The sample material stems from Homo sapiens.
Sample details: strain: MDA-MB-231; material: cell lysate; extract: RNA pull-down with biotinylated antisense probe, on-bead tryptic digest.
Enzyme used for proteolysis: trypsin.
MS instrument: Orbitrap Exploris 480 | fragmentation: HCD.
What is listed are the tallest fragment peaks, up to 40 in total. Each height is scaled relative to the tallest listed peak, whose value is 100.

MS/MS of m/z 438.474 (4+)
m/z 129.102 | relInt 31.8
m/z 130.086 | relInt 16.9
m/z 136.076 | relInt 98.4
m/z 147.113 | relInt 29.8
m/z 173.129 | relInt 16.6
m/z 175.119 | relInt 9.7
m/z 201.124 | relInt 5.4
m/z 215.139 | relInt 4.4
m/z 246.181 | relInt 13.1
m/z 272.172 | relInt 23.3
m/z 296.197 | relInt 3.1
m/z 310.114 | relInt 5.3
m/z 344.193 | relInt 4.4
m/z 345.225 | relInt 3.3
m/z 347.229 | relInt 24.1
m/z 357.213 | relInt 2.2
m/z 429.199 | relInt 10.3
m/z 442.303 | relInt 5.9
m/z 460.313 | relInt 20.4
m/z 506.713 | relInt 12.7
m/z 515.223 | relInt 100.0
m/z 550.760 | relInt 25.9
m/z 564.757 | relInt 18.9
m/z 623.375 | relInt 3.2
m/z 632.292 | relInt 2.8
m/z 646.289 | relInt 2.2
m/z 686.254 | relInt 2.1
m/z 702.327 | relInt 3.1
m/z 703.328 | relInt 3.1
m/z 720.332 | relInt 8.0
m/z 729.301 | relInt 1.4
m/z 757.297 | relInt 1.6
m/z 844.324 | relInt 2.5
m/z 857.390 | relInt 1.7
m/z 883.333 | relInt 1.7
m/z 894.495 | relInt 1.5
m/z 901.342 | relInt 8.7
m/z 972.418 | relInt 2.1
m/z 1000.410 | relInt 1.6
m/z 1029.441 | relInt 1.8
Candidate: KGSAGDGFHGDVYLTVK [99%]
Mods: none | Molecular formula: C78H119N21O25 | Intensity explained: 82% | Cleavages seen: 9 of 16 | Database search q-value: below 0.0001 | Protein: DNA ligase 3 (LIG3, P49916) | Taxon: Homo sapiens | Precursor neutral mass: 1749.867 Da | Residues the ladder does not order: K1-A4, G5-F8, G10-D11
Peak annotations: y1-H2O+ 129.102, y1-NH3+ 130.086, imm. Y 136.076, y1+ 147.113, internal TV-CO 173.129, internal TV 201.124, internal LT 215.139, y2+ 246.181, internal HGD 310.114, b4+ 344.193, y3+ 347.229, b9++ 429.199, y4-H2O+ 442.303, y4+ 460.313, b11-NH3++ 506.713, b11++ 515.223, b12++ 564.757, y5+ 623.375, b13++ 646.289, b8-H2O+ 702.327, b8+ 720.332, b9+ 857.390, y8+ 894.495, b11+ 1029.441